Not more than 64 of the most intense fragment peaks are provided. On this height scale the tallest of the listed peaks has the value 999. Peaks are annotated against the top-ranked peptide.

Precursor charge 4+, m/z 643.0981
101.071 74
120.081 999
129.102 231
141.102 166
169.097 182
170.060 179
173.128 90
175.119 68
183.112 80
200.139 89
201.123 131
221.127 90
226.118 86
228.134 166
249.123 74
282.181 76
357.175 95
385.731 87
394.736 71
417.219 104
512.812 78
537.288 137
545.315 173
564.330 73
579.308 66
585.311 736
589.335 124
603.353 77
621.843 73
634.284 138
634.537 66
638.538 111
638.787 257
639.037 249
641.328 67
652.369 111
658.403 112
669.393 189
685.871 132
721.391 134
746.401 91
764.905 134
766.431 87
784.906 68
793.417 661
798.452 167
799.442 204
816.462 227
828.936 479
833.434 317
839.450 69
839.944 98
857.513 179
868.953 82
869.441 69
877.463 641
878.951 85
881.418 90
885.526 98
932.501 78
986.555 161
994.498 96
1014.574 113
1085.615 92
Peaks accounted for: 175.119 y1 +R; 417.219 y3 +NQ; 545.315 y4 +K; 658.403 y5 +I; 885.526 y7 +NL; 1014.574 y8 +E; 564.330 y9++ +I; 621.843 y10++ +D; 685.871 y11++ +Q; 721.391 y12++ +A; 764.905 y13++ +S; 793.417 y14++ +G; 828.936 y15++ +A; 877.463 y16++ +P; 585.311 y16+++; 228.134 b2 +QV; 669.393 b6; 816.462 b7 +F; 784.906 y14-NH3++; 868.953 y16-NH3++; 652.369 b6-NH3; 798.452 b7-H2O; 101.071 a1; 200.139 a2; 141.102 PA-CO internal; 169.097 PA internal; 226.118 PAG internal; 357.175 QDI internal; 120.081 imm(F)
Putative peptide: QVKELAFPAGSAQDIENLIKNQR
P(correct): 99%
Close rivals: -
Precursor error: -1.1 ppm
Intensity explained: 61%
Cleavages seen: 16 of 22
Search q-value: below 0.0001
Measured neutral mass: 2568.363 Da
Order not fixed by the main ion series: Q1-V2, K3-A6, N17-L18, N21-Q22
Likely also present: FTFAGKDNIVSSLDNVAK (3+, m/z 642.67): 249.123 b2; 746.401 y7; 833.434 y8; 881.418 b8; 932.501 y9; 994.498 b9

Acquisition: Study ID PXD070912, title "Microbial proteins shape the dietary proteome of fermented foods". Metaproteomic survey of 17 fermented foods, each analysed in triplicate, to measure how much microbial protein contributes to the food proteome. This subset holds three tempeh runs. Conditions of this sample: material: tempeh; extract: SDS lysate, S-Trap tryptic peptides. The proteins underwent trypsin digestion. Instrument: Orbitrap Exploris 480, HCD.